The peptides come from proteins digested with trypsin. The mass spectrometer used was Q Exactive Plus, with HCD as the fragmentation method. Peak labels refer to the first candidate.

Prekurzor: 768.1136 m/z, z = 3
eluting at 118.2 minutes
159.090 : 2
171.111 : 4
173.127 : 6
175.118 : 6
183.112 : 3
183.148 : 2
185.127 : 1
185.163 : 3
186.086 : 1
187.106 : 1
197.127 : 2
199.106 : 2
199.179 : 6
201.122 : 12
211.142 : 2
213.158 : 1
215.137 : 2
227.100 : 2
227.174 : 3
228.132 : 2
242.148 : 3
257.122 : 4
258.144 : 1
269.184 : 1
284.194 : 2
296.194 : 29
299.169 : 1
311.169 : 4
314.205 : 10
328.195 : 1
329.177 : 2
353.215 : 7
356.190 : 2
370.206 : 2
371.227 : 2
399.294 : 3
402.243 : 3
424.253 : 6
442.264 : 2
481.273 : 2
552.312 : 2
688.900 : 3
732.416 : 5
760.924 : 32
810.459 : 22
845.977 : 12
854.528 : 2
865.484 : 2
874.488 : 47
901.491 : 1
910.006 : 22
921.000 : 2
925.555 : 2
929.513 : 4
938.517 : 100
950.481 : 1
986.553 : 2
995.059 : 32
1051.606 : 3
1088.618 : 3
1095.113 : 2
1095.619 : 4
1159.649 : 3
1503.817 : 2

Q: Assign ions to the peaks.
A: 171.111: int IG, 173.127: a(2), 175.118: y(1), 183.112: b(2)-18, 185.127: int LA, 186.086: int GAG, 199.179: int II-28, 201.122: b(2), 227.174: int II, 228.132: int GAV, 242.148: int IGA, 257.122: int GAGA, 284.194: int IIG, 296.194: b(3)-18, 299.169: int IGAG, 314.205: b(3), 328.195: y(3)-17, 371.227: int SIIG, 402.243: y(4), 688.900: y(13)^2, 732.416: y(14)^2, 760.924: y(15)^2, 810.459: y(16)^2, 845.977: y(17)^2, 865.484: y(18)-18^2, 874.488: y(18)^2, 901.491: y(19)-17^2, 910.006: y(19)^2, 925.555: y(9)-17, 929.513: y(20)-18^2, 938.517: y(20)^2, 986.553: y(21)-17^2, 995.059: y(21)^2, 1051.606: y(22)^2, 1088.618: y(10)-17, 1095.113: y(23)^2, 1095.619: y(23)^2+i, 1159.649: y(11)-17, 1503.817: y(15)-17

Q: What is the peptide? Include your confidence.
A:
1) LSIIGAGAVGSSLAYASLIRGVAR, probability 99%

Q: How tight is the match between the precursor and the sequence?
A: Compared with the calculated m/z (768.1129), the error amounts to +0.9 ppm.

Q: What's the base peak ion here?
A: The signal at m/z 938.517 is annotated y(20)^2: the last 20 residues (GAGAVGSSLAYASLIRGVAR), charge 2+.

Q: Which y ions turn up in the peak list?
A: y1, y4, y13, y14, y15, y16, y17, y18, y19, y20, y21, y22 and y23.

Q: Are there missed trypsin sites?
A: 1 altogether: after R20.